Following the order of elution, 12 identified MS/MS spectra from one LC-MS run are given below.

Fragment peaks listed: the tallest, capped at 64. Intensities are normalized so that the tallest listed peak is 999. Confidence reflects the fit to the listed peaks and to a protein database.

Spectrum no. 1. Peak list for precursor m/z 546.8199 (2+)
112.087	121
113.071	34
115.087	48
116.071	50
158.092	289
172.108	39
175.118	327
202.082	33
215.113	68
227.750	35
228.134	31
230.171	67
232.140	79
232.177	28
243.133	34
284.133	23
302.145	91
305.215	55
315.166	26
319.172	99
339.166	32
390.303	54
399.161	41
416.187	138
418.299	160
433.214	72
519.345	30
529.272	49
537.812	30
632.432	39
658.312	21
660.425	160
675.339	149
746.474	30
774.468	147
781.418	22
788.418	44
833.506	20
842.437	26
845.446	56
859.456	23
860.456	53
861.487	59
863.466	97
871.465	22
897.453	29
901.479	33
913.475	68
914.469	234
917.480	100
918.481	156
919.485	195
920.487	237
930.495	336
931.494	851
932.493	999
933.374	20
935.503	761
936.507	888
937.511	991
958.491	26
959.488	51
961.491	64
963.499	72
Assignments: 175.118 (y1 +R), 232.140 (y2 +G), 319.172 (y3 +S), 433.214 (y4 +N), 675.339 (y6 +EL), 418.299 (b1 +(tmtpro)-L), 660.425 (b3 +EL), 774.468 (b4 +N), 158.092 (y1-NH3), 215.113 (y2-NH3), 302.145 (y3-NH3), 416.187 (y4-NH3), 529.272 (y5-NH3), 658.312 (y6-NH3), 390.303 (a1), 519.345 (a2), 632.432 (a3), 746.474 (a4), 537.812 (parent-H2O^2), 315.166 (internal-LNS), 112.087 (Imm-R-NH3), 305.215 (tag ion)
Possible peptides:
1. (tmtpro)-LELNSGR [probable, 95%]
Share of listed intensity explained: 24%

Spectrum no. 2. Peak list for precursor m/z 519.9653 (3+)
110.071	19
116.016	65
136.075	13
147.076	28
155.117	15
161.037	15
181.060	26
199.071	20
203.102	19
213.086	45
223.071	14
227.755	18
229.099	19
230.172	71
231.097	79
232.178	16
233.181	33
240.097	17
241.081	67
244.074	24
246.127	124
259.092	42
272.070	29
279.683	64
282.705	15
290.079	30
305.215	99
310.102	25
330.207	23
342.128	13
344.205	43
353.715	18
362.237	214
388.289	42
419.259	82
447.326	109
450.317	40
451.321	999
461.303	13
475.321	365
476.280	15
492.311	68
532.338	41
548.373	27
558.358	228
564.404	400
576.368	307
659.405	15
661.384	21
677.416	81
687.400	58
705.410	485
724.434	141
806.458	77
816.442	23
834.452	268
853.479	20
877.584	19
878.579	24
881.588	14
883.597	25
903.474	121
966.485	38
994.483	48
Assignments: 451.321 (y1 +K(tmtpro)), 564.404 (y2 +L), 282.705 (y2^2), 724.434 (y3 +C(cam)), 853.479 (y4 +E), 362.237 (b1 +(tmtpro)-G), 475.321 (b2 +I), 576.368 (b3 +T), 705.410 (b4 +E), 834.452 (b5 +E), 994.483 (b6 +C(cam)), 558.358 (b3-H2O), 687.400 (b4-H2O), 816.442 (b5-H2O), 447.326 (a2), 548.373 (a3), 677.416 (a4), 806.458 (a5), 966.485 (a6), 203.102 (internal-TE-CO), 213.086 (internal-TE-H2O), 231.097 (internal-TE), 241.081 (internal-EE-H2O), 259.092 (internal-EE), 272.070 (internal-EC(cam)-H2O), 290.079 (internal-EC(cam)), 305.215 (tag ion)
Possible peptides:
1. (tmtpro)-GITEEC(cam)LK(tmtpro) [confident, 99%]
Share of listed intensity explained: 77%

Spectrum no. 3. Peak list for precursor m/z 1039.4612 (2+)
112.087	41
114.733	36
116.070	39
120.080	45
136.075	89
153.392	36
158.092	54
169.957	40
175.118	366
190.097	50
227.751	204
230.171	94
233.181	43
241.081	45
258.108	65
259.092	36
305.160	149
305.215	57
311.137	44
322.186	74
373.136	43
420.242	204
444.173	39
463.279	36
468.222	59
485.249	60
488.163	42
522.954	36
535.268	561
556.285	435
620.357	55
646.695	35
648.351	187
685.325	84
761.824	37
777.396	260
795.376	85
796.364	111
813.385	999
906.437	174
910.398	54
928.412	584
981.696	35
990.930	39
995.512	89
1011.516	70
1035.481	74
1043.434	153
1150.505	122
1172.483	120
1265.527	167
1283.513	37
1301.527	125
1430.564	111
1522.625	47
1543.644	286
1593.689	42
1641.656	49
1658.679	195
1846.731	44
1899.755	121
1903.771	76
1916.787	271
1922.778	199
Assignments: 175.118 (y1 +R), 322.186 (y2 +F), 485.249 (y3 +Y), 556.285 (y4 +A), 685.325 (y5 +E), 813.385 (y6 +Q), 928.412 (y7 +D), 1043.434 (y8 +D), 1172.483 (y9 +E), 1301.527 (y10 +E), 1430.564 (y11 +E), 1543.644 (y12 +I), 1658.679 (y13 +D), 420.242 (b1 +(tmtpro)-D), 535.268 (b2 +D), 648.351 (b3 +I), 777.396 (b4 +E), 906.437 (b5 +E), 1035.481 (b6 +E), 1150.505 (b7 +D), 1265.527 (b8 +D), 1522.625 (b10 +QE), 158.092 (y1-NH3), 305.160 (y2-NH3), 468.222 (y3-NH3), 795.376 (y6-H2O), 796.364 (y6-NH3), 910.398 (y7-H2O), 1283.513 (y10-H2O), 1641.656 (y13-NH3), 620.357 (a3), 241.081 (internal-EE-H2O), 258.108 (internal-QE), 259.092 (internal-EE), 311.137 (internal-YF), 373.136 (internal-DQE), 444.173 (internal-DQEA), 488.163 (internal-EDDQ), 112.087 (Imm-R-NH3), 120.080 (Imm-F), 136.075 (Imm-Y), 305.215 (tag ion)
Possible peptides:
1. (tmtpro)-DDIEEEDDQEAYFR [confident, 99%]
Share of listed intensity explained: 80%

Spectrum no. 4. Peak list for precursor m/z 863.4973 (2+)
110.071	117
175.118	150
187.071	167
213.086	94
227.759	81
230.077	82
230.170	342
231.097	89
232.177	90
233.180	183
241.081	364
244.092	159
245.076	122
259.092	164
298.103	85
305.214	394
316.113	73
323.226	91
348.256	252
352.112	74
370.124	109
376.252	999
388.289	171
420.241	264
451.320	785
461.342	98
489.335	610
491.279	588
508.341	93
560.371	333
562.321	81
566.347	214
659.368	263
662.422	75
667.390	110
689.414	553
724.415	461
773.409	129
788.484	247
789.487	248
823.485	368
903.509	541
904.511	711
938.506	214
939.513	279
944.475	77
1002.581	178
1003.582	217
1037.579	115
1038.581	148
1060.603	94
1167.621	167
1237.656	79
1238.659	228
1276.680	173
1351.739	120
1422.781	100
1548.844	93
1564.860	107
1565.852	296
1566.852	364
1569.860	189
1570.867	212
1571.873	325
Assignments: 451.320 (y1 +K(tmtpro)), 566.347 (y2 +D), 667.390 (y3 +T), 724.415 (y4 +G), 823.485 (y5 +V), 938.506 (y6 +D), 1037.579 (y7 +V), 1237.656 (y9 +AE), 376.252 (b1 +(tmtpro)-A), 489.335 (b2 +I), 560.371 (b3 +A), 689.414 (b4 +E), 788.484 (b5 +V), 903.509 (b6 +D), 1002.581 (b7 +V), 348.256 (a1), 461.342 (a2), 305.214 (tag ion), 789.487 (b5 M+1), 1003.582 (b7 M+1), 1038.581 (y7 M+1)
Possible peptides:
1. (tmtpro)-AIAEVDVGTDK(tmtpro) [confident, 99%]
Share of listed intensity explained: 48%

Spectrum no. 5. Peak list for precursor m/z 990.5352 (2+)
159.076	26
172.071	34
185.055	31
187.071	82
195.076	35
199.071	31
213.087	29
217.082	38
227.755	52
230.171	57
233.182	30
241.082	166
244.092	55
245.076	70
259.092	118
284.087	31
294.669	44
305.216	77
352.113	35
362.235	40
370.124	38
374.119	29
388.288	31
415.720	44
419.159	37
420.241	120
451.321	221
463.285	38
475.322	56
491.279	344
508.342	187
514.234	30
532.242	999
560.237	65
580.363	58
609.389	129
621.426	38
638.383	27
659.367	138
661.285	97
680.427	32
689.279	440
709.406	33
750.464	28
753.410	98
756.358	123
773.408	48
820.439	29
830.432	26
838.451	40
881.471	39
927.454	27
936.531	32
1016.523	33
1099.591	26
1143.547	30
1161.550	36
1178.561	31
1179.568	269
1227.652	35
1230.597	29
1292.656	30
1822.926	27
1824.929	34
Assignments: 451.321 (y1 +K(tmtpro)), 621.426 (y3 +GL), 750.464 (y4 +E), 936.531 (y6 +GE), 1099.591 (y7 +Y), 1227.652 (y8 +Q), 362.235 (b1 +(tmtpro)-G), 475.322 (b2 +L), 638.383 (b3 +Y), 753.410 (b4 +D), 881.471 (b5 +Q), 1230.597 (b8 +YGE), 305.216 (tag ion)
Possible peptides:
1. (tmtpro)-GLYDQYGEEGLK(tmtpro) [probable, 90%]
Share of listed intensity explained: 14%

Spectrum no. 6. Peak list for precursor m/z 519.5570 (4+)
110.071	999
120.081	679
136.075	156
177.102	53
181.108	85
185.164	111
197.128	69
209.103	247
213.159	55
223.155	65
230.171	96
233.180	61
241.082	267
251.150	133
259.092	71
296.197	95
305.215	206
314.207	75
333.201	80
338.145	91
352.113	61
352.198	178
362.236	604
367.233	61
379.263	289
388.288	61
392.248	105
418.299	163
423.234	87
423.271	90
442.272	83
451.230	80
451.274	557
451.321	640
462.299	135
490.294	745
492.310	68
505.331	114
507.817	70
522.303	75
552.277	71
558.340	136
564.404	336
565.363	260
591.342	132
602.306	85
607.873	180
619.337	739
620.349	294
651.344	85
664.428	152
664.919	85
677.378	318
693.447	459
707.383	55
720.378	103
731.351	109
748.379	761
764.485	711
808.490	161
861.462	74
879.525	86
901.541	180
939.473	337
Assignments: 451.321 (y1 +K(tmtpro)), 564.404 (y2 +I), 693.447 (y3 +E), 764.485 (y4 +A), 901.541 (y5 +H), 451.274 (y5^2), 507.817 (y6^2 +L), 558.340 (y7^2 +T), 607.873 (y8^2 +V), 362.236 (b1 +(tmtpro)-G), 490.294 (b2 +Q), 619.337 (b3 +E), 748.379 (b4 +E), 861.462 (b5 +I), 442.272 (y5-H2O^2), 602.306 (b3-NH3), 731.351 (b4-NH3), 462.299 (a2), 591.342 (a3), 181.108 (internal-HA-CO), 185.164 (internal-IV-CO), 209.103 (internal-HA), 213.159 (internal-IV), 223.155 (internal-LH-CO), 241.082 (internal-EE-H2O), 251.150 (internal-LH), 259.092 (internal-EE), 296.197 (internal-IVT-H2O), 314.207 (internal-IVT), 338.145 (internal-HAE), 352.198 (internal-TLH), 423.234 (internal-TLHA), 451.230 (internal-LHAE), 110.071 (Imm-H), 305.215 (tag ion)
Possible peptides:
1. (tmtpro)-GQEEIVTLHAEIK(tmtpro) [confident, 99%]
Share of listed intensity explained: 69%

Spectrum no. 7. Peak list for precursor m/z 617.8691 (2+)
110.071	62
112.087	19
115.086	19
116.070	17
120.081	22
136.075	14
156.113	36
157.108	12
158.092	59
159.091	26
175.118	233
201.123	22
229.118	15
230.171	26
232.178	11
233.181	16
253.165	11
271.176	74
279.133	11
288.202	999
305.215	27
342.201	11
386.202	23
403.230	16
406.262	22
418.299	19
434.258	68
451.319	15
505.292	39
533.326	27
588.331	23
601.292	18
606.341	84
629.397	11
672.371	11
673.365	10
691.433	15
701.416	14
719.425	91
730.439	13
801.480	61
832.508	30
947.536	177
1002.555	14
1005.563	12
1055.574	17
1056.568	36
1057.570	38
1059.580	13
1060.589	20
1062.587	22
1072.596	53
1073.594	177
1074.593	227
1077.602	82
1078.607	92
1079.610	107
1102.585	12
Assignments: 175.118 (y1 +R), 288.202 (y2 +L), 403.230 (y3 +D), 629.397 (y5 +LL), 730.439 (y6 +T), 801.480 (y7 +A), 434.258 (b1 +(tmtpro)-E), 505.292 (b2 +A), 606.341 (b3 +T), 719.425 (b4 +L), 832.508 (b5 +L), 947.536 (b6 +D), 157.108 (y1-H2O), 158.092 (y1-NH3), 271.176 (y2-NH3), 386.202 (y3-NH3), 588.331 (b3-H2O), 701.416 (b4-H2O), 406.262 (a1), 691.433 (a4), 201.123 (internal-LD-CO), 229.118 (internal-LD), 342.201 (internal-LLD), 112.087 (Imm-R-NH3), 305.215 (tag ion)
Possible peptides:
1. (tmtpro)-EATLLDLR [confident, 99%]
Share of listed intensity explained: 62%

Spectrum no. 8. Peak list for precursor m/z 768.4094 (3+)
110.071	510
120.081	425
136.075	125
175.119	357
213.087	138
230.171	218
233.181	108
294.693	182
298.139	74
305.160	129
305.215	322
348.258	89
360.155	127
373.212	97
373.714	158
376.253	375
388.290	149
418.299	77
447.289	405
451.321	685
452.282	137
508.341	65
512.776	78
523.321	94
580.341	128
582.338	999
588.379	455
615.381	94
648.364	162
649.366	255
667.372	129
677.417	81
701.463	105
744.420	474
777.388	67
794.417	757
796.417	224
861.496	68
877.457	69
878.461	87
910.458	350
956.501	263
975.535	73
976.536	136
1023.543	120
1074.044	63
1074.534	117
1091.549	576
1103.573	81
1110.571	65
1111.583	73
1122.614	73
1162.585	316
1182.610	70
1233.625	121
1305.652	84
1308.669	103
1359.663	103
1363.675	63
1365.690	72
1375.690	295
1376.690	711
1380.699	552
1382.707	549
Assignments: 451.321 (y1 +K(tmtpro)), 588.379 (y2 +H), 294.693 (y2^2), 701.463 (y3 +L), 861.496 (y4 +C(cam)), 975.535 (y5 +N), 1122.614 (y6 +F), 452.282 (b1 +(tmtpro)-F), 523.321 (b2 +A), 580.341 (b3 +G), 667.372 (b4 +S), 796.417 (b5 +E), 910.458 (b6 +N), 1023.543 (b7 +L), 1110.571 (b8 +S), 649.366 (b4-H2O), 110.071 (Imm-H), 120.081 (Imm-F), 305.215 (tag ion), 1111.583 (b8 M+1)
Possible peptides:
1. (tmtpro)-FAGSENLSAFNC(cam)LHK(tmtpro) [confident, 99%]
Share of listed intensity explained: 31%

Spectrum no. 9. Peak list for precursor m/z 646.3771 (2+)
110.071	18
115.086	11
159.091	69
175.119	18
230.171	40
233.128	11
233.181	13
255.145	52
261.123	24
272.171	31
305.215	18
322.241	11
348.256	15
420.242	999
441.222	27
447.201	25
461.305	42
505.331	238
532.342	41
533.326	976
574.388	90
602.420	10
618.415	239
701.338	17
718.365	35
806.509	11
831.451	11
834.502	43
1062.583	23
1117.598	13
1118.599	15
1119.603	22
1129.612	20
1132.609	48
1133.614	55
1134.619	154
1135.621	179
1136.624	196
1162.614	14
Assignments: 175.119 (y1 +R), 272.171 (y2 +P), 718.365 (y5 +PYW), 831.451 (y6 +L), 461.305 (b2 +(tmtpro)-GV), 574.388 (b3 +L), 834.502 (b5 +PY), 255.145 (y2-NH3), 441.222 (y3-NH3), 701.338 (y5-NH3), 806.509 (a5), 159.091 (Imm-W), 305.215 (tag ion)
Possible peptides:
1. (tmtpro)-GVLPYWPR [probable, 90%]
Share of listed intensity explained: 12%

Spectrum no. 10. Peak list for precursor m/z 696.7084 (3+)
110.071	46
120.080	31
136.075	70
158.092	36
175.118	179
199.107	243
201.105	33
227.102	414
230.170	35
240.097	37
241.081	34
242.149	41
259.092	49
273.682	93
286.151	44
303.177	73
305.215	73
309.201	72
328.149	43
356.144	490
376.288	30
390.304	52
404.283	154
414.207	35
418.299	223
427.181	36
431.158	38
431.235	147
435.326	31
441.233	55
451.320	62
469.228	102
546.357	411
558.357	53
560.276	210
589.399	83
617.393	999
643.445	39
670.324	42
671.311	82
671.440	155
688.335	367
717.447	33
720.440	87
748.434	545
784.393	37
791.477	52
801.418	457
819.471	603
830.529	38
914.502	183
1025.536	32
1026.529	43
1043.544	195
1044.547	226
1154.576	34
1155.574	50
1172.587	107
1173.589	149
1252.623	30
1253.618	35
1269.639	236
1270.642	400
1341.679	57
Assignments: 175.118 (y1 +R), 303.177 (y2 +Q), 431.235 (y3 +Q), 560.276 (y4 +E), 688.335 (y5 +Q), 801.418 (y6 +L), 914.502 (y7 +I), 1043.544 (y8 +E), 1172.587 (y9 +E), 1269.639 (y10 +P), 418.299 (b1 +(tmtpro)-L), 546.357 (b2 +Q), 617.393 (b3 +A), 748.434 (b4 +M), 819.471 (b5 +A), 158.092 (y1-NH3), 286.151 (y2-NH3), 414.207 (y3-NH3), 670.324 (y5-H2O), 671.311 (y5-NH3), 784.393 (y6-NH3), 1025.536 (y8-H2O), 1154.576 (y9-H2O), 1252.623 (y10-NH3), 390.304 (a1), 589.399 (a3), 720.440 (a4), 791.477 (a5), 199.107 (internal-PE-CO), 227.102 (internal-PE), 241.081 (internal-EE-H2O), 242.149 (internal-LQ), 259.092 (internal-EE), 356.144 (internal-PEE), 427.181 (internal-APEE), 469.228 (internal-PEEI), 305.215 (tag ion), 1044.547 (y8 M+1), 1173.589 (y9 M+1), 1253.618 (y10-NH3 M+1)
Possible peptides:
1. (tmtpro)-LQAMAPEEILQEQQR [confident, 99%]
Share of listed intensity explained: 81%

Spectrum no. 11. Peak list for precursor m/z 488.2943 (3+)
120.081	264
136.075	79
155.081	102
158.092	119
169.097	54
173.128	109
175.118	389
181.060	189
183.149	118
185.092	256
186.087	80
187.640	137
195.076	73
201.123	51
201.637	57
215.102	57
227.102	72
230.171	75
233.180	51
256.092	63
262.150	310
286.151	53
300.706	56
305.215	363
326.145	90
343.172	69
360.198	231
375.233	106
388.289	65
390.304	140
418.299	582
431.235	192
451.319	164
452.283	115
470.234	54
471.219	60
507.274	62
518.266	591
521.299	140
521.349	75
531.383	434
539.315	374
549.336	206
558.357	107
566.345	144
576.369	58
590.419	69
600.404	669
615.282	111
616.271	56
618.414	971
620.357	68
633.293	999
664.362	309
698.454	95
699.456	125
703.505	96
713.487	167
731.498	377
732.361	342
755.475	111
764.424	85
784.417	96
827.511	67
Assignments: 175.118 (y1 +R), 360.198 (y3 +GQ), 431.235 (y4 +A), 518.266 (y5 +S), 633.293 (y6 +D), 732.361 (y7 +V), 418.299 (b1 +(tmtpro)-L), 531.383 (b2 +L), 618.414 (b3 +S), 731.498 (b4 +L), 158.092 (y1-NH3), 286.151 (y2-NH3), 343.172 (y3-NH3), 615.282 (y6-H2O), 616.271 (y6-NH3), 600.404 (b3-H2O), 713.487 (b4-H2O), 390.304 (a1), 590.419 (a3), 703.505 (a4), 173.128 (internal-LS-CO), 186.087 (internal-GQ), 201.123 (internal-LS), 215.102 (internal-VD), 305.215 (tag ion)
Possible peptides:
1. (tmtpro)-LLSLVDSAGQR [probable, 90%]
Share of listed intensity explained: 61%

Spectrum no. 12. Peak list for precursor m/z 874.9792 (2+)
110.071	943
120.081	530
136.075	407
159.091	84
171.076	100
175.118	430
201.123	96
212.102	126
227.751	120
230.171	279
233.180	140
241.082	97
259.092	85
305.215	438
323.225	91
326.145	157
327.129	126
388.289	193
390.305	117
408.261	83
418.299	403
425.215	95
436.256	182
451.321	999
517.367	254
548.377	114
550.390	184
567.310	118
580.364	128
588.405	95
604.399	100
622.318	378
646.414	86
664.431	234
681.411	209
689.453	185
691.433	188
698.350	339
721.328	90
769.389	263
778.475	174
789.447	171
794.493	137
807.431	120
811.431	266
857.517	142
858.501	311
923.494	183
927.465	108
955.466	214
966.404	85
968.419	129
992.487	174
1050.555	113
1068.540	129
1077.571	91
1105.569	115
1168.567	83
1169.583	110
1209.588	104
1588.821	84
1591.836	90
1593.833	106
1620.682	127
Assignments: 451.321 (y1 +K(tmtpro)), 580.364 (y2 +E), 681.411 (y3 +T), 794.493 (y4 +L), 436.256 (b1 +(tmtpro)-M), 622.318 (b3 +AD), 769.389 (b4 +F), 955.466 (b5 +W), 1068.540 (b6 +L), 1169.583 (b7 +T), 1050.555 (b6-H2O), 408.261 (a1), 927.465 (a5), 120.081 (Imm-F), 159.091 (Imm-W), 305.215 (tag ion)
Possible peptides:
1. (tmtpro)-MADFWLTEK(tmtpro) [confident, 99%]
Share of listed intensity explained: 32%

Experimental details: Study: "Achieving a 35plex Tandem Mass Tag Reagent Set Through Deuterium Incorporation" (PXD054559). Sample species: Homo sapiens. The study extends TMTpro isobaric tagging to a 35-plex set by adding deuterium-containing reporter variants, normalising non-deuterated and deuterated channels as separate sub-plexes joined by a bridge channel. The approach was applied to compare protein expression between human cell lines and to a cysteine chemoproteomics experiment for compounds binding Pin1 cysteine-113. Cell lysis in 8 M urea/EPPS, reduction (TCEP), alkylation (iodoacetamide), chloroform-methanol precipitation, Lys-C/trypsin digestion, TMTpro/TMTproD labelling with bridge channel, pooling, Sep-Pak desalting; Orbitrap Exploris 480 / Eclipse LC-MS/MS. Experimental condition: material: cells. The sample was digested using trypsin. Ion dissociation was performed by HCD.